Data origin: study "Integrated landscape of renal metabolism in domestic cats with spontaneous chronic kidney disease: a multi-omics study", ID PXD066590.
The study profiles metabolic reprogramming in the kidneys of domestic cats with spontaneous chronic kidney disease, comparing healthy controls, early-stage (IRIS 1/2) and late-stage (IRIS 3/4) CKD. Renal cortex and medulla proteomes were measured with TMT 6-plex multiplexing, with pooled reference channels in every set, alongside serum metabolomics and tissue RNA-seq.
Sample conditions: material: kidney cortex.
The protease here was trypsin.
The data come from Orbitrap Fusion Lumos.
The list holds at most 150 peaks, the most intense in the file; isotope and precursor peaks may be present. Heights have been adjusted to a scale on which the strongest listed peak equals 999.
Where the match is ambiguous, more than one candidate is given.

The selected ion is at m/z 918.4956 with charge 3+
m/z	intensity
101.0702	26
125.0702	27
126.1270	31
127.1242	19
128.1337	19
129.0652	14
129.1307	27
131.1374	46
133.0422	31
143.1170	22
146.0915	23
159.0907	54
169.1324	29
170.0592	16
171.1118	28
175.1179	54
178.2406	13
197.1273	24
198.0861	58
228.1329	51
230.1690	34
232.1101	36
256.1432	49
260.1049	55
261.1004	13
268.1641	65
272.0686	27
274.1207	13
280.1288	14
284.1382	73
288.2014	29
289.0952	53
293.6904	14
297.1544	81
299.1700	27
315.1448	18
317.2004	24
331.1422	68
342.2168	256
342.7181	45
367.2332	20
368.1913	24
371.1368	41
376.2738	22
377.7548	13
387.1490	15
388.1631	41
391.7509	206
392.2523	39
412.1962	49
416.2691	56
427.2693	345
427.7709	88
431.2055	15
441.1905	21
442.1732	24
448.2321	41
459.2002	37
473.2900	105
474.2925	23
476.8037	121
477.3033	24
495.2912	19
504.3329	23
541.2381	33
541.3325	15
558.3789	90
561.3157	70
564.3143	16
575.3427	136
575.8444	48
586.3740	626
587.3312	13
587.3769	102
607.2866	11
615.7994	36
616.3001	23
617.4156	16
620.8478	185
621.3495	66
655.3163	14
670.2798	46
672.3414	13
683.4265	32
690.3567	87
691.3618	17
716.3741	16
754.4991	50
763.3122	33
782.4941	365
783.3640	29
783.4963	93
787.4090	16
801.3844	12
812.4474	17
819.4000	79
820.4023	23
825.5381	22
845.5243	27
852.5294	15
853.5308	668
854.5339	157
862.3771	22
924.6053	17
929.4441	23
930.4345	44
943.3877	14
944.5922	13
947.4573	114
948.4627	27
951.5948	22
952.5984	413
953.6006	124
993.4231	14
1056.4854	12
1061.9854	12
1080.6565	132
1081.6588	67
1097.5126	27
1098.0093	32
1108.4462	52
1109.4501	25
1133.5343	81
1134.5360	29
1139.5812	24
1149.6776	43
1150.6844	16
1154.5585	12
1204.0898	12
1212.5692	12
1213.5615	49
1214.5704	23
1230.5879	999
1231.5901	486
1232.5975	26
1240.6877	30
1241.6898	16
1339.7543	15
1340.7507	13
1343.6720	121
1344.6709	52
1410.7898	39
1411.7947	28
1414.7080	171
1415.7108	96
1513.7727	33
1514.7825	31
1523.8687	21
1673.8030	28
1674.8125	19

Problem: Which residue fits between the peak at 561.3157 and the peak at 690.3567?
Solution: Difference 129.0410, in line with glutamate (E) (residue mass 129.0426).

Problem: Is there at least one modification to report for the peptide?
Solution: Yes, specifically a TMT 6/10/11-plex tag on the N-terminus, carbamidomethylation on C10 and carbamidomethylation on C20.

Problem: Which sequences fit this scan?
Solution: [+229.1629]-SVGLPVAVQC[+57.0215]VALPWQEELC[+57.0215]LR
Match probability: 0.99
Alternative assignments: none found

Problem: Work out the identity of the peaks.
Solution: 101.0702 immonium Q, 126.1270 tag reporter, 127.1242 tag reporter, 128.1337 tag reporter, 129.1307 tag reporter, 131.1374 tag reporter, 133.0422 immonium C(cam), 143.1170 int. GL-CO, 159.0907 immonium W, 169.1324 int. PV-CO, 171.1118 int. GL, 175.1179 y1, 197.1273 int. PV, 228.1329 int. VQ, 230.1690 intact tag, 232.1101 int. C[+57.0215]V-CO, 256.1432 int. PW-CO, 260.1049 int. C[+57.0215]V, 261.1004 int. QC[+57.0215]-CO, 268.1641 int. GLP, 274.1207 int. LC[+57.0215], 284.1382 int. PW, 288.2014 y2, 289.0952 int. QC[+57.0215], 299.1700 int. AVQ, 315.1448 int. WQ, 317.2004 b1, 331.1422 int. C[+57.0215]VA, 367.2332 int. VGLP, 387.1490 int. QEE, 388.1631 int. VQC[+57.0215], 412.1962 int. PWQ, 416.2691 b2, 431.2055 y3-NH3, 448.2321 y3, 459.2002 int. AVQC[+57.0215], 473.2900 b3, 474.2925 b3 iso1, 495.2912 int. PVAVQ, 541.2381 int. PWQE, 558.3789 a4, 561.3157 y4, 586.3740 b4, 587.3769 b4 iso1, 607.2866 y9-NH3²⁺, 615.7994 y9²⁺, 616.3001 y9²⁺ iso1, 655.3163 int. PVAVQC[+57.0215], 670.2798 int. PWQEE, 672.3414 y10²⁺, 683.4265 b5, 690.3567 y5, 691.3618 y5 iso1, 754.4991 a6, 782.4941 b6, 783.3640 int. PWQEEL, 783.4963 b6 iso1, 801.3844 y6-H2O, 819.4000 y6, 820.4023 y6 iso1, 825.5381 a7, 853.5308 b7, 854.5339 b7 iso1, 924.6053 a8, 929.4441 y7-H2O, 930.4345 y7-NH3, 947.4573 y7, 948.4627 y7 iso1, 952.5984 b8, 953.6006 b8 iso1, 1080.6565 b9, 1081.6588 b9 iso1, 1133.5343 y8, 1134.5360 y8 iso1, 1212.5692 y9-H2O, 1213.5615 y9-NH3, 1214.5704 y9-NH3 iso1, 1230.5879 y9, 1231.5901 y9 iso1, 1232.5975 y9 iso2, 1240.6877 b10, 1241.6898 b10 iso1, 1339.7543 b11, 1340.7507 b11 iso1, 1343.6720 y10, 1344.6709 y10 iso1, 1410.7898 b12, 1411.7947 b12 iso1, 1414.7080 y11, 1415.7108 y11 iso1, 1513.7727 y12, 1514.7825 y12 iso1, 1523.8687 b13, 1673.8030 y13, 1674.8125 y13 iso1

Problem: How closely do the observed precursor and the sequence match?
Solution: Calculated m/z: 918.4942; error: +1.5 ppm.

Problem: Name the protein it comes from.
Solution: fatty acid amide hydrolase (FAAH, A0ABI8A8D0), residues 627 to 648.

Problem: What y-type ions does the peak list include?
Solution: y1, y2, y3, y4, y5, y6, y7, y8, y9, y10, y11, y12 and y13.